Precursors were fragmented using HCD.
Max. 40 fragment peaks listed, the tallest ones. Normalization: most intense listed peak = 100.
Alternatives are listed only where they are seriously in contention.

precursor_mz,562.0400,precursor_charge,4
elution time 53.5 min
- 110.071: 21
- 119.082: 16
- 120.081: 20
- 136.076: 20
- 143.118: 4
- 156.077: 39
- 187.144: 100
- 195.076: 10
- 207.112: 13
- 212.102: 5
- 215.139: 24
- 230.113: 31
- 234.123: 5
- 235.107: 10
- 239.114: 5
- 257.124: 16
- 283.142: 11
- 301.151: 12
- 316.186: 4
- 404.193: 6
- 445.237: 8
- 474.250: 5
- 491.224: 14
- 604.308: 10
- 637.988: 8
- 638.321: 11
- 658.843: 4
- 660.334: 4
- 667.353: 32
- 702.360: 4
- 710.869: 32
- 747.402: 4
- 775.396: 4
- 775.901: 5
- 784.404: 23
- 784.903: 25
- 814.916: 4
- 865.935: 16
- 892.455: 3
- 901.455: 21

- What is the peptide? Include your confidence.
  1. TLTQAYFSPERPLHLSFTH, 99%

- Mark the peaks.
  immonium H 110.071; immonium F 120.081; immonium Y 136.076; y(1) 156.077; a(2) 187.144; int(AY-CO) 207.112; int(TQ-H2O) 212.102; b(2) 215.139; int(TQ) 230.113; int(AY) 235.107; y(2)-H2O 239.114; y(2) 257.124; int(TQA) 301.151; b(3) 316.186; y(3) 404.193; y(11)+++ 445.237; y(12)+++ 474.250; y(4) 491.224; y(5) 604.308; y(11)-NH3++ 658.843; b(6)-H2O 660.334; y(11)++ 667.353; y(12)-NH3++ 702.360; y(12)++ 710.869; y(13)-H2O++ 775.396; y(13)-H2O++ M+1 775.901; y(13)++ 784.404; y(13)++ M+1 784.903; y(14)++ 865.935; y(15)-H2O++ 892.455; y(15)++ 901.455

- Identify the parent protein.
  Prolyl 3-hydroxylase 3 (P3H3, Q8IVL6), residues 544 to 562.

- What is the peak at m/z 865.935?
  That's y(14)++ at m/z 865.935, in other words the last 14 residues (YFSPERPLHLSFTH), charge 2+.

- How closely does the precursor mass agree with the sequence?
  With a calculated m/z of 562.0405, the error comes to -0.8 ppm.